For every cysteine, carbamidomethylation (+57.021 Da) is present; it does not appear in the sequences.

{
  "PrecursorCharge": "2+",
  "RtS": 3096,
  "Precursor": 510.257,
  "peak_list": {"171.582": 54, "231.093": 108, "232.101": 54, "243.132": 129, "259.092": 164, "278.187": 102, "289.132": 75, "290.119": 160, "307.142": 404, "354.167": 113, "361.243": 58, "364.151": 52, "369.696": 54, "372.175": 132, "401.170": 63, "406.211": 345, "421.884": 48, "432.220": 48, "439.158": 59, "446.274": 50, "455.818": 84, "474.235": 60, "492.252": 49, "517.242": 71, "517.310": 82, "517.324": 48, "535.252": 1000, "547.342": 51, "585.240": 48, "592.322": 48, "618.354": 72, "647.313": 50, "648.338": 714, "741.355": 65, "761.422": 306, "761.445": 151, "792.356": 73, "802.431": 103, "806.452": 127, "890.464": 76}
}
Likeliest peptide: EELIEVCK
Confidence: confident
Modified residues: only the fixed ones
Theoretical neutral mass: 1018.5005 Da
Share of listed intensity explained: 66%
Bond coverage: 6 of 7
Source protein: LETM1 domain-containing protein mdm28, mitochondrial (mdm28, O13920)
Position in protein: 255-262
Protein's organism: Schizosaccharomyces pombe
Precursor neutral mass: 1018.499 Da
Order not fixed by the main ion series: C7-K8
Peak annotations:
internal EL: 243.13
b2: 259.09
y2-H2O: 289.13
y2-NH3: 290.12
y2: 307.14
b3-H2O: 354.17
b3: 372.18
y3: 406.21
y4-H2O: 517.24
y4: 535.25
y5: 648.34
y6: 761.42
y7: 890.46

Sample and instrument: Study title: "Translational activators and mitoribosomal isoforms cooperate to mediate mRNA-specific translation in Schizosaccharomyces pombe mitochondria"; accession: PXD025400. The sample was taken from Schizosaccharomyces pombe 927. Sample conditions: material: mitochondria; extract: anti-cMyc immunoprecipitate. The peptides come from proteins digested with trypsin. The peptides were measured on timsTOF Pro.